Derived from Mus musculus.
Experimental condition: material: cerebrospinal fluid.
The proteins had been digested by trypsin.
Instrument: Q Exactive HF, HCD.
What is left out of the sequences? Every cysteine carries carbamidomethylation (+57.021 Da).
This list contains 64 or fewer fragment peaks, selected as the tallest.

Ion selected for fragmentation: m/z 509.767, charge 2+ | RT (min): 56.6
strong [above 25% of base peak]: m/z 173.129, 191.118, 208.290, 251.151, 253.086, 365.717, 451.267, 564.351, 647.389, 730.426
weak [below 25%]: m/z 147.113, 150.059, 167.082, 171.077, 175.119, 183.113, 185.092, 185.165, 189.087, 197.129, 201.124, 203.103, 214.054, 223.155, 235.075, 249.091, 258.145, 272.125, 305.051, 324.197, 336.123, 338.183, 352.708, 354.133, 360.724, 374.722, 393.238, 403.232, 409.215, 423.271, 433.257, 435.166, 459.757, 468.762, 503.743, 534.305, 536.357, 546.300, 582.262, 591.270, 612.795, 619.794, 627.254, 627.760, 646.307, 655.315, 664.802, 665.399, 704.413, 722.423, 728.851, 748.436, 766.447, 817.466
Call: HLSLLTTM[Oxidation]S 0.99
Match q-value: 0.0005 | From protein: Vitamin D-binding protein (Gc, P21614) | Taxon: Mus musculus
What each peak is: 189.087 y2-CH4SO; 223.155 a2; 235.075 y2-H2O; 251.151 b2; 253.086 y2; 324.197 b6-H2O²⁺; 336.123 y3-H2O; 338.183 b3; 354.133 y3; 374.722 b7-H2O²⁺; 423.271 a4; 433.257 b4-H2O; 451.267 b4; 536.357 a5; 564.351 b5; 647.389 b6-H2O; 665.399 b6; 748.436 b7-H2O; 766.447 b7; 817.466 y8-CH4SO